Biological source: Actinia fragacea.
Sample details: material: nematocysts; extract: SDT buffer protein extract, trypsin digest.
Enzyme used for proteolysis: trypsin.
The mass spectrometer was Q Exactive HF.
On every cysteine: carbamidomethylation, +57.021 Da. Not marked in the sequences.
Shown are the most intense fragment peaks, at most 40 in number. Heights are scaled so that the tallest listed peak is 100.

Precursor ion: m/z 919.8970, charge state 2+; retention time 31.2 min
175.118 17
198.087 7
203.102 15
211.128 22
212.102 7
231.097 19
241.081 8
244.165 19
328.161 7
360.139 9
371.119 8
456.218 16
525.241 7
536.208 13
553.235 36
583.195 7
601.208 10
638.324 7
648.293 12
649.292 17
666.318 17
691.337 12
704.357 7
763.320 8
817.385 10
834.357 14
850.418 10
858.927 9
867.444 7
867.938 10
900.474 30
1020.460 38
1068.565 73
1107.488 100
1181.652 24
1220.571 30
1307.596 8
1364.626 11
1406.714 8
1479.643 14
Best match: TEEDGSISVSADETGADR
Assignment confidence: firm, 99%
PTMs: none; Calculated monoisotopic mass: 1837.7814 Da; Precursor error: -1.0 ppm; Explained intensity: 44%; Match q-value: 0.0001
Ion assignments:
175.118 y1 +R
648.293 y6
763.320 y7 +D
834.357 y8 +A
1020.460 y10 +VS
1107.488 y11 +S
1220.571 y12 +I
1307.596 y13 +S
1364.626 y14 +G
1479.643 y15 +D
231.097 b2 +TE
360.139 b3 +E
601.208 b6-H2O
203.102 a2